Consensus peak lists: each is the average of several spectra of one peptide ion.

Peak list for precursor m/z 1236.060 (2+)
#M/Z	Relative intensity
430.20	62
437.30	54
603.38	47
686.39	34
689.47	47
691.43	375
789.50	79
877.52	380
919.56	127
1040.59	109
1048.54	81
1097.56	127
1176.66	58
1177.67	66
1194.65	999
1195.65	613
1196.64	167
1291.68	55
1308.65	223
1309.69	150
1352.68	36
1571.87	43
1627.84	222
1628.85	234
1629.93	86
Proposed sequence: TNAC[Carbamidomethyl]PSGGVGVYNPGYWGMNIEK
ID confidence: 90%
Mods: carbamidomethylation on C4
Calculated mass: 2470.1046 Da
Order taken from the database: T1-V9, G10-Y12, G18-K23
Peak labels:
- y10, 1194.65
- y10 13C, 1195.65
- y7, 877.52
- y6, 691.43
- y14 13C, 1628.85
- y11, 1308.65
- y14, 1627.84
- y11 13C, 1309.69
- y9, 1097.56
- y8, 1040.59
- y10-NH3, 1177.67
- b4-NH3, 430.20
- y10-H2O, 1176.66
- y11-NH3, 1291.68
- a6, 603.38

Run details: The origin of the sample is Zea mays. Fragmentation: HCD. MS2 resolution: low (0.5 m/z tolerance).